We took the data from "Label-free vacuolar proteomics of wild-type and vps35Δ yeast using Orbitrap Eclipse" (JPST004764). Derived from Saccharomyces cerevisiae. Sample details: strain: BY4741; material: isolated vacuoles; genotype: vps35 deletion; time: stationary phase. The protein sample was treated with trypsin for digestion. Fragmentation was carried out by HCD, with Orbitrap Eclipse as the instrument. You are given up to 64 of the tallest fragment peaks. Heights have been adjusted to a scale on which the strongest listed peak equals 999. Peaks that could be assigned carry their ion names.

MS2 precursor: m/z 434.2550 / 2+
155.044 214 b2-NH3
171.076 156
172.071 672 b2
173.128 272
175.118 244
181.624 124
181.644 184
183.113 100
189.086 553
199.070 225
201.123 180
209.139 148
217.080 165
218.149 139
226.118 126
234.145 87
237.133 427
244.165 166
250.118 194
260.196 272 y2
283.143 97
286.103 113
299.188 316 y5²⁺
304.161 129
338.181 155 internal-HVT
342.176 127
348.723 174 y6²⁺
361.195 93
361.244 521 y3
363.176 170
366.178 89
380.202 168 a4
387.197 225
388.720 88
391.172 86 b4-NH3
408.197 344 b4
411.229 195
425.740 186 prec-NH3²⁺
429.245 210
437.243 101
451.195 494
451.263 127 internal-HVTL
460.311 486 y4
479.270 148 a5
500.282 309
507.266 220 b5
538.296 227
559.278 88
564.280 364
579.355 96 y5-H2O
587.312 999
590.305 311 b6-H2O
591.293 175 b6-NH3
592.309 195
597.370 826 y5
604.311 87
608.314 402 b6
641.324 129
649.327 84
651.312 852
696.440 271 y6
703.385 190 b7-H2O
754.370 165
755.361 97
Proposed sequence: GNVHVTLK
Assignment confidence: 0.99
Next best: none in contention
Molecular formula: C38H66N12O11
Precursor mass error: -2.2 ppm
Bond coverage: 5 of 7
Protein: rRNA biogenesis protein RRP5 (RRP5, Q05022)
Location: 573-580
Taxon: Saccharomyces cerevisiae
Observed mass: 866.495 Da
Order not fixed by the main ion series: G1-N2, L7-K8